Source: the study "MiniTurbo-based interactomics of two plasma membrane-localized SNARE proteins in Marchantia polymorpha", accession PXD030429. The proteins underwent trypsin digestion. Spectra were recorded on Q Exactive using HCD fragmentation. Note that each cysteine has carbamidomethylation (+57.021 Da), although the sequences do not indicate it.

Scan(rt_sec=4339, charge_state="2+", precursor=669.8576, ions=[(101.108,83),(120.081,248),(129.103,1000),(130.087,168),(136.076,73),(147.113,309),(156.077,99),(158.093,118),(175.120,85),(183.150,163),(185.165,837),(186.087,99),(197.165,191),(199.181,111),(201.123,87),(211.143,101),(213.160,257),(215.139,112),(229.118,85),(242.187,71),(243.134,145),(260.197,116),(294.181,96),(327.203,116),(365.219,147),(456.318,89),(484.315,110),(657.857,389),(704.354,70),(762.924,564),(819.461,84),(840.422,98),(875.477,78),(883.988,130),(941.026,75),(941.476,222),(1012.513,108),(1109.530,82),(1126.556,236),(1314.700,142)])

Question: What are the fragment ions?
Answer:
y1 +K 147.113
y2 +F 294.181
y3 +A 365.219
y7 840.422
y8 +T 941.476
y9 +A 1012.513
y10 +N 1126.556
b2 +LV 213.160
b3 +N 327.203
y1-18 129.103
y1-17 130.087
y10-17 1109.530
a2 185.165
immonium K 101.108
immonium F 120.081

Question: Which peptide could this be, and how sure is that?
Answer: LVNATDNFVAFK
Confidence: confident, 99%

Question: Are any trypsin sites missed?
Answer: No, none.

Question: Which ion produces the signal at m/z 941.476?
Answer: m/z: 941.476 | Ion: y8 | Description: the last 8 residues (TDNFVAFK), charge 1+

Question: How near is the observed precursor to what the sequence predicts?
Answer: The m/z calculates to 669.8563, so the error is +2.0 ppm.

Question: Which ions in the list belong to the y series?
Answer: y1, y2, y3, y7, y8, y9 and y10.